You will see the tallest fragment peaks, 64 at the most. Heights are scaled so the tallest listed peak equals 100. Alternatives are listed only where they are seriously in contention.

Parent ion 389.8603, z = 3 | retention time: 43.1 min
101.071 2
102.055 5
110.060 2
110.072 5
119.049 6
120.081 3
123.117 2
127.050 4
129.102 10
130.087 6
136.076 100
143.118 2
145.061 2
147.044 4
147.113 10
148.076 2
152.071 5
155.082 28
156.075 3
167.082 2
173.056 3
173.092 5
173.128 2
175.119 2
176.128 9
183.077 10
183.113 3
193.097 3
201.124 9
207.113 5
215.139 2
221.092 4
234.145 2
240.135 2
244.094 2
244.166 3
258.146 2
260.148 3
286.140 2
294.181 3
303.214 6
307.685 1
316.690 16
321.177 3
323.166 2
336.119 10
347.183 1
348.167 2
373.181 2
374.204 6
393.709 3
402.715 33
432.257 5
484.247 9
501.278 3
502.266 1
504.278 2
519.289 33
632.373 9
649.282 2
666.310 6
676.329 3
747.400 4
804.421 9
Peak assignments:
147.113 y1 +K
303.214 y2 +R
432.257 y3 +E
519.289 y4 +S
260.148 y4++
632.373 y5 +I
316.690 y5++
747.400 y6 +D
374.204 y6++
804.421 y7 +G
402.715 y7++
484.247 y8++ +Y
323.166 y8+++
649.282 b6
129.102 y1-H2O
130.087 y1-NH3
501.278 y4-H2O
502.266 y4-NH3
307.685 y5-H2O++
393.709 y7-H2O++
183.077 b2-H2O
102.055 a1
173.092 a2
145.061 internal-GD-CO
173.056 internal-GD
173.128 internal-IS-CO
183.113 internal-IS-H2O
193.097 internal-YG-CO
201.124 internal-IS
221.092 internal-YG
286.140 internal-GDI
336.119 internal-YGD
373.181 internal-SER
136.076 Y immonium
Potential peptides:
1. EAYGDISERK - 0.99
Chemical formula: C49H78N14O19; Theoretical neutral mass: 1166.5568 Da; Precursor error: +2.0 ppm; Intensity explained: 74%; Cleavages seen: 8 of 9

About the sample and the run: Sample species: Homo sapiens. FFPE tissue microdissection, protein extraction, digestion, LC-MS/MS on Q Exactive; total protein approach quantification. Sample details: material: colorectal tissue, microdissected cells (FFPE); clinical group: adenoma. Digestion: trypsin. Peptides were fragmented with HCD.